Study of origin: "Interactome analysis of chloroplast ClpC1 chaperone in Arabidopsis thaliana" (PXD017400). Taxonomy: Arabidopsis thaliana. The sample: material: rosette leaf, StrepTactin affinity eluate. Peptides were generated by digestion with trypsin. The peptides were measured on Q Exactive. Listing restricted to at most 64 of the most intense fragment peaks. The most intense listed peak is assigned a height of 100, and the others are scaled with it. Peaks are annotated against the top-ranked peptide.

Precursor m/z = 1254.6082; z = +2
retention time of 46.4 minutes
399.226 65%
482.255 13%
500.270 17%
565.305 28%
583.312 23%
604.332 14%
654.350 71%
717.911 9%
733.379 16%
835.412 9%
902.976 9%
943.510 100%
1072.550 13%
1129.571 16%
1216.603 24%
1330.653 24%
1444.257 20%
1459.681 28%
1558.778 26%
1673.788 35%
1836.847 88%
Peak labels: 604.33 [y6] | 733.38 [y7] | 943.51 [y9] | 1072.55 [y10] | 1129.57 [y11] | 1216.60 [y12] | 1330.65 [y13] | 1459.68 [y14] | 1558.78 [y15] | 1673.79 [y16] | 1836.85 [y17] | 399.23 [b4] | 500.27 [b5] | 835.41 [b8] | 482.26 [b5-H2O] | 583.31 [b6-H2O] | 654.35 [b7-H2O]
Top hit: [+27.9949]-SALVTTAYDVENSGEPIEDLATGK [0.70] or S[+27.9949]ALVTTAYDVENSGEPIEDLATGK [0.10] or anything else [0.20]
The peaks do not settle the modification site.